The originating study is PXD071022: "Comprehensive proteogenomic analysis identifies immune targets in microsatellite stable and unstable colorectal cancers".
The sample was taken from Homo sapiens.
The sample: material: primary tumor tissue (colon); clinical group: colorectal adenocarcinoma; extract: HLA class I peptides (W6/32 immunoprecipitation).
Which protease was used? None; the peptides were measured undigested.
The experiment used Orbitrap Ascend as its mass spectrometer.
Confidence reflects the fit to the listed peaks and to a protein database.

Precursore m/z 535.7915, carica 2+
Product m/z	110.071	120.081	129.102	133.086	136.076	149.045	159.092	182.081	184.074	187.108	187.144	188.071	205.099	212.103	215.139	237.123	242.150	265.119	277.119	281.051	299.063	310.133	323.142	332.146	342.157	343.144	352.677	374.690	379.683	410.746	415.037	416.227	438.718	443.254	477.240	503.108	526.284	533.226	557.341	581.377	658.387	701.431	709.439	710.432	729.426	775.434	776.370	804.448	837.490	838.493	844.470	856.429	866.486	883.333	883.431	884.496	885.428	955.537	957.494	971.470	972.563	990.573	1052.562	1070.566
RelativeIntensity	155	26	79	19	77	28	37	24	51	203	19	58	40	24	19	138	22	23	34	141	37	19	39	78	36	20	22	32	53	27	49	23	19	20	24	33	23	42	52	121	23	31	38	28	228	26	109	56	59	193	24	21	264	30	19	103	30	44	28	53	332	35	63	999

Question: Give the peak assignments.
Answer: {"y1 +W": 205.099, "y2 +H": 342.157, "y8": 957.494, "b2 +LT": 215.139, "b5 +SRV": 557.341, "b6 +T": 658.387, "b7 +A": 729.426, "b8 +H": 866.486, "a2": 187.144, "a7": 701.431, "a8": 838.493, "Imm-H": 110.071, "Imm-W": 159.092}

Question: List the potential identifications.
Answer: LTSRVTAHW
Assignment confidence: 0.99
Lower-ranked matches: -

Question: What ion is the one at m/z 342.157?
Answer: The identity of the m/z 342.157 peak is y2: the last 2 residues (HW), charge 1+.

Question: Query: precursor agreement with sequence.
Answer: Since the calculated m/z is 535.7907, the error works out to +1.5 ppm.

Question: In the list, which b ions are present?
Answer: b2, b5, b6, b7 and b8.

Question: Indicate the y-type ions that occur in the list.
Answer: y1, y2 and y8.